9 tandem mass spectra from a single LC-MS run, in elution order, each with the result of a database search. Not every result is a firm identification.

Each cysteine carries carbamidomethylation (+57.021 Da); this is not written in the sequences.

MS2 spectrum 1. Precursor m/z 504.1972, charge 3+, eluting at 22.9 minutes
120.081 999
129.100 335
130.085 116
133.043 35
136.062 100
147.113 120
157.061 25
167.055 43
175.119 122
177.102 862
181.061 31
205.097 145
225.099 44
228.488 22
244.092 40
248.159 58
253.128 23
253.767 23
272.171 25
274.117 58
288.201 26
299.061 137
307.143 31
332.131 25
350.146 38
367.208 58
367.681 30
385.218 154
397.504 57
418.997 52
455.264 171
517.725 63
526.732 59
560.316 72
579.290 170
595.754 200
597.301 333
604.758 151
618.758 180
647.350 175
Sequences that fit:
- GFS[Phospho]SSCAHPDHTK, 55%
- GFSSS[Phospho]CAHPDHTK, 25%
- GFSS[Phospho]SCAHPDHTK, 20%
The peaks do not settle the modification site.
Precursor neutral mass: 1509.570 Da
Fragment matches (best match):
y1: 147.113
y2: 248.159
y3: 385.218
y5: 597.301
y6++: 367.681
y9++: 526.732
b2: 205.097
y1-NH3: 130.085
y3-H2O: 367.208
y5-H2O: 579.290
y9-H2O++: 517.725
y11-H3PO4++: 604.758
b3-H3PO4: 274.117
a2: 177.102
internal HPD: 350.146
Imm-F: 120.081
Imm-C(cam): 133.043

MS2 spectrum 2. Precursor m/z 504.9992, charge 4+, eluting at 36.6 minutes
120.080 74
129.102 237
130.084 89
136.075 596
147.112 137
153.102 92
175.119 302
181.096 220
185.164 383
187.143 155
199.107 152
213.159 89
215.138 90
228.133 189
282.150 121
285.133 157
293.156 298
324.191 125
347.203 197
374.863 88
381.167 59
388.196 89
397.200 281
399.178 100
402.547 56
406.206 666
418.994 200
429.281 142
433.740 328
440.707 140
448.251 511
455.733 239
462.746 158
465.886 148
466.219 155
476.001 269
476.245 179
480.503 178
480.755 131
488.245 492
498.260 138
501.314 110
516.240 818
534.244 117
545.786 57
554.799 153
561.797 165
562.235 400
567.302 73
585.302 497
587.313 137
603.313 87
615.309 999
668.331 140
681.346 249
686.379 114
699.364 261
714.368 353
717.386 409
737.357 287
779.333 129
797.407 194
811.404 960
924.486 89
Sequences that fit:
- TREEVVT[Phospho]PTLPEHTATR, 98%
Modified residues: phosphorylation on T7
Formula: C82H138N25O32P
Error: -0.0 ppm
Bond coverage: 10 of 16
Precursor neutral mass: 2015.968 Da
Fragment matches:
y1: 175.119
y3: 347.203
y4: 448.251
y5: 585.302
y5++: 293.156
y7: 811.404
y7++: 406.206
y8: 924.486
y8++: 462.746
y10++: 561.797
y10+++: 374.863
b4: 516.240
b5: 615.309
b6: 714.368
y5-H2O: 567.302
y7-H2O++: 397.200
y11-H3PO4++: 603.313
b7-H3PO4: 797.407
b9-H3PO4++: 498.260
b10-H3PO4++: 554.799
a4: 488.245
a5: 587.313
a6: 686.379
precursor-H3PO4++++: 480.503
internal PT-H2O: 181.096
internal TL-CO: 187.143
internal PT: 199.107
internal TL: 215.138
precursor-H3PO4++++ 13C: 480.755

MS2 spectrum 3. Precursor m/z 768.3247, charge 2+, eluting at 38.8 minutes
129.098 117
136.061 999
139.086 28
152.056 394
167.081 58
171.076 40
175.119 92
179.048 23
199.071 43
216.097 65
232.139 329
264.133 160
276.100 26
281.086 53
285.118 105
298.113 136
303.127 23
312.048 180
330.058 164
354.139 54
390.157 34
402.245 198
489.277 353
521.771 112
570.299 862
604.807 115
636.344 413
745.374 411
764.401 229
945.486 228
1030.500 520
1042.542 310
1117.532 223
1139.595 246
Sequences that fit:
- SSQSS[Phospho]SQQFSGIGR, 55%
- SSQSSS[Phospho]QQFSGIGR, 35%
- SSQS[Phospho]SSQQFSGIGR, 5%
The peaks do not settle the modification site.
Precursor neutral mass: 1534.635 Da
Fragment matches (best match):
y1: 175.119
y2: 232.139
y4: 402.245
y5: 489.277
y6: 636.344
y7: 764.401
b3: 303.127
b4: 390.157
b3-H2O: 285.118

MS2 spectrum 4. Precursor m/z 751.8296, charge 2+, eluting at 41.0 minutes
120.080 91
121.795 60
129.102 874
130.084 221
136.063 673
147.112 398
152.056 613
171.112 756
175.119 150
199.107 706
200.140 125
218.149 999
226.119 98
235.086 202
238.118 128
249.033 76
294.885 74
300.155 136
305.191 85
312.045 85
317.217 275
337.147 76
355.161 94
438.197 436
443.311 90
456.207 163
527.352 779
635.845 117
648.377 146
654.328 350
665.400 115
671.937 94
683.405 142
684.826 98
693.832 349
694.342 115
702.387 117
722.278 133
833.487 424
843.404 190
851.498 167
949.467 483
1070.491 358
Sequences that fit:
- TPTSS[Phospho]PASS[Phospho]PLVAK, 40%
- TPTS[Phospho]SPASS[Phospho]PLVAK, 35%
- TPTSS[Phospho]PAS[Phospho]SPLVAK, 10%
- TPTS[Phospho]SPAS[Phospho]SPLVAK, 5%
The peaks do not settle the modification site.
Precursor neutral mass: 1501.645 Da
Fragment matches (best match):
y1: 147.112
y2: 218.149
y3: 317.217
y5: 527.352
y9: 949.467
b2: 199.107
b3: 300.155
b7: 722.278
y1-H2O: 129.102
y1-NH3: 130.084
y2-H2O: 200.140
y7-H3PO4: 683.405
y9-H3PO4: 851.498
b5-H3PO4: 456.207
a2: 171.112

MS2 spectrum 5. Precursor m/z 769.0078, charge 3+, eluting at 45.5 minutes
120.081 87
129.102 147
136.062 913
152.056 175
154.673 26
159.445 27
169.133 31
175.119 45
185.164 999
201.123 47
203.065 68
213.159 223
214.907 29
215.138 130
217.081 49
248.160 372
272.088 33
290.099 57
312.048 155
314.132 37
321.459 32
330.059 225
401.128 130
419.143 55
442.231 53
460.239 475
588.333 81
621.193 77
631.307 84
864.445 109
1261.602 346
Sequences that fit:
- VISDSESDIGGS[Phospho]DVEFKPDTK, 85%
Modified residues: phosphorylation on S12
Formula: C94H150N23O42P
Error: -1.3 ppm
Bond coverage: 5 of 20
Precursor neutral mass: 2304.002 Da
Fragment matches:
y2: 248.160
y4: 460.239
y5: 588.333
y7: 864.445
b2: 213.159
y1-H2O: 129.102
y4-H2O: 442.231
y12-H3PO4: 1261.602
y12-H3PO4++: 631.307
a2: 185.164
internal IS: 201.123
internal SD: 203.065
internal SE: 217.081
internal SDS-H2O: 272.088
internal SDS: 290.099
internal PDT: 314.132
internal SDSE: 419.143
Imm-F: 120.081

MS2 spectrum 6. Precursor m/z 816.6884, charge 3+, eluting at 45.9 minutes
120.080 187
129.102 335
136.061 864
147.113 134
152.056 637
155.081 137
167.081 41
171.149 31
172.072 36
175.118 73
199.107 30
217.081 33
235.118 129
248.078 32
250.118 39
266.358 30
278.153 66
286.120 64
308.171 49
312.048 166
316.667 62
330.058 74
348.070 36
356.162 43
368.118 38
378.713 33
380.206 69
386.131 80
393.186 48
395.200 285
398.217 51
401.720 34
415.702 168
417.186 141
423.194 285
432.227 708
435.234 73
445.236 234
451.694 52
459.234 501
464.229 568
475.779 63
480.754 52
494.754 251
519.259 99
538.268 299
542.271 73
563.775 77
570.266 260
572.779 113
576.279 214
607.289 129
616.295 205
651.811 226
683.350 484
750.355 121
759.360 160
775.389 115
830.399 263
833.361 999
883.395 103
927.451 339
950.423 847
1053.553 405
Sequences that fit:
- DGLHFLPHASS[Phospho]SAQSPCGSPGMK, 50%
- DGLHFLPHASSSAQS[Phospho]PCGSPGMK, 25%
- DGLHFLPHASSS[Phospho]AQSPCGSPGMK, 15%
- DGLHFLPHAS[Phospho]SSAQSPCGSPGMK, 5%
The peaks do not settle the modification site.
Precursor neutral mass: 2447.043 Da
Fragment matches (best match):
y1: 147.113
y2: 278.153
y4: 432.227
y5: 519.259
y6: 576.279
y8: 833.361
y8++: 417.186
b4: 423.194
b5: 570.266
b6: 683.350
b8++: 459.234
b9++: 494.754
b10++: 538.268
y1-H2O: 129.102
y9-H2O++: 451.694
b11-H3PO4++: 572.779
b12-H3PO4++: 616.295
b13-H3PO4++: 651.811
b15-H3PO4++: 759.360
a4: 395.200
a5: 542.271
internal PG: 155.081
internal PH: 235.118
internal PGM: 286.120
internal GLH: 308.171
internal PHAS: 393.186
internal LHF: 398.217
Imm-F: 120.080

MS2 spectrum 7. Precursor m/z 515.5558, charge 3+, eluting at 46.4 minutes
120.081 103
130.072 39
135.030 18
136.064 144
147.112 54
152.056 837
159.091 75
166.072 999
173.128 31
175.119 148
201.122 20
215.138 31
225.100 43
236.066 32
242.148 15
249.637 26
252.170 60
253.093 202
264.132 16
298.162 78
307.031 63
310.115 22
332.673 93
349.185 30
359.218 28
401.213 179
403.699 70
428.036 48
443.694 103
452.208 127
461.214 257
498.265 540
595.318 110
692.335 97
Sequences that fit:
- DHGSWSLS[Phospho]PPPER, 90%
- DHGSWS[Phospho]LSPPPER, 5%
The peaks do not settle the modification site.
Modified residues: phosphorylation on S8
Formula: C64H94N19O24P
Error: -0.1 ppm
Bond coverage: 6 of 12
Precursor neutral mass: 1543.646 Da
Fragment matches (best match):
y1: 175.119
y3: 401.213
y4: 498.265
y4++: 249.637
y5: 595.318
y5++: 298.162
b2: 253.093
b3: 310.115
y6-H3PO4++: 332.673
a2: 225.100
Imm-W: 159.091

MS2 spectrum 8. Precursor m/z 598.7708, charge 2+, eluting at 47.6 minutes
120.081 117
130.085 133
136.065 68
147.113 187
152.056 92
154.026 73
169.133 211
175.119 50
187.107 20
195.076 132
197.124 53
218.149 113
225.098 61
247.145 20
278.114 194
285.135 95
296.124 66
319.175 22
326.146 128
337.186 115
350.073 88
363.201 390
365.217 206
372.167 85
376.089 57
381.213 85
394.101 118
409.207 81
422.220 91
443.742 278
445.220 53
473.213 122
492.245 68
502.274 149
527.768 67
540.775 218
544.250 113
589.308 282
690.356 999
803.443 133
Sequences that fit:
- [Gln->pyro-Glu]-QT[Phospho]TITSHFAK, 50%
- [Gln->pyro-Glu]-QTT[Phospho]ITSHFAK, 50%
The peaks do not settle the modification site.
Precursor neutral mass: 1195.527 Da
Fragment matches (best match):
y1: 147.113
y2: 218.149
y3: 365.217
y4: 502.274
y5: 589.308
y6: 690.356
y7: 803.443
b3: 394.101
y1-NH3: 130.085
y8-H2O++: 443.742
b2-H3PO4: 195.076
b3-H3PO4: 296.124
b3-H2O: 376.089
b4-H3PO4: 409.207
internal SH: 225.098
internal HF: 285.135
internal TSH: 326.146
internal SHF: 372.167
internal TSHF: 473.213
Imm-F: 120.081

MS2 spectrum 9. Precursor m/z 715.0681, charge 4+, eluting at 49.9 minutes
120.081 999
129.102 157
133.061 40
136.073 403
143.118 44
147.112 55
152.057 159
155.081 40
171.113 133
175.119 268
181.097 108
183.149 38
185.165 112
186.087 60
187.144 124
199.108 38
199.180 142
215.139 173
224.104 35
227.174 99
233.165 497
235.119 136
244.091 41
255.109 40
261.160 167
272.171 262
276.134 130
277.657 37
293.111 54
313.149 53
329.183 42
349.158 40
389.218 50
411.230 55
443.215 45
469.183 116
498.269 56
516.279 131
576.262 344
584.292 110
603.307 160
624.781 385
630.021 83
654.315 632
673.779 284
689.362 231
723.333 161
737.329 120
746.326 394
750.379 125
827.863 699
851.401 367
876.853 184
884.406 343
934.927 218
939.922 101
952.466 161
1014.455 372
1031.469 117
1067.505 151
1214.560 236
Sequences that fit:
- IFQGSFGGPTLYENPHYQS[Phospho]PNMHR, 99%
Modified residues: phosphorylation on S19
Formula: C125H178N35O39PS
Error: -1.6 ppm
Bond coverage: 7 of 23
Precursor neutral mass: 2856.243 Da
Fragment matches:
y1: 175.119
y3: 443.215
y5: 654.315
y10++: 673.779
y13++: 876.853
b2: 261.160
b3: 389.218
y6-H3PO4: 723.333
y7-H3PO4: 851.401
y8-H3PO4: 1014.455
y9-H3PO4++: 576.262
y10-H3PO4++: 624.781
y12-H3PO4++: 746.326
y13-H3PO4++: 827.863
y14-H3PO4++: 884.406
y15-H3PO4++: 934.927
a2: 233.165
internal GP: 155.081
internal PT-CO: 171.113
internal PT-H2O: 181.097
internal QG: 186.087
internal TL-CO: 187.144
internal PT: 199.108
internal TL: 215.139
internal PH: 235.119
internal EN: 244.091
internal FQ: 276.134
internal YE: 293.111
internal GGPT: 313.149
Imm-F: 120.081

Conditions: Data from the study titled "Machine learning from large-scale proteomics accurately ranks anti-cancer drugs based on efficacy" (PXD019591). Source organism: Homo sapiens. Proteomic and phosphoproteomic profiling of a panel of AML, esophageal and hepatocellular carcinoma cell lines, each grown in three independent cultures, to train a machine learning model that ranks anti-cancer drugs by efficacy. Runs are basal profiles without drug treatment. Sample details: material: cancer cell line. Digested with trypsin. The data come from Q Exactive Plus.